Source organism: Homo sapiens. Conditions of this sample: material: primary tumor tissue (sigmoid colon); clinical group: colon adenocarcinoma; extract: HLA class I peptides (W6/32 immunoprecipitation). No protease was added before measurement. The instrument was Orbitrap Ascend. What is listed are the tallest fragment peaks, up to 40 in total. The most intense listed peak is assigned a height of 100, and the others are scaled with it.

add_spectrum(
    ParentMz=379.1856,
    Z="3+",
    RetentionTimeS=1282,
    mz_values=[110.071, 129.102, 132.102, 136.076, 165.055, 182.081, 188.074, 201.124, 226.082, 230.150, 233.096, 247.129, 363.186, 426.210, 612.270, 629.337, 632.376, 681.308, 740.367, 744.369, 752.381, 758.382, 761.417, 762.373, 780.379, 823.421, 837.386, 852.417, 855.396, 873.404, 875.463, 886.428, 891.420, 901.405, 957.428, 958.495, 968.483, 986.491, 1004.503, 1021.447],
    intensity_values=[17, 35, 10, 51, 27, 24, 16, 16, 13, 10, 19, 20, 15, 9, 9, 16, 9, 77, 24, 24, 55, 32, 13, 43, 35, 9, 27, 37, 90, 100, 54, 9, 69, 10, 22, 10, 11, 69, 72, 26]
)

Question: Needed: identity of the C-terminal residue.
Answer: Leucine or isoleucine, written L/I.

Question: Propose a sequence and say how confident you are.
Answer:
1) MENERTKDL, probability 99%

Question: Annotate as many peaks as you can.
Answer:
ion	m/z
y1	132.10
y2	247.13
y5	632.38
y6	761.42
y7	875.46
y8	1004.50
y8-H2O	986.49
a2	233.10

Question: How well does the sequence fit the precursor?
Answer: theoretical_mz=379.1853; error=+0.9 ppm.

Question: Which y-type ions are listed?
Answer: y1, y2, y5, y6, y7 and y8.

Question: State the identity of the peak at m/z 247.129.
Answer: The peak at m/z 247.129 is y2: the last 2 residues (DL), charge 1+.

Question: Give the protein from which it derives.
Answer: Vigilin (HDLBP, Q00341), residues 504 to 512.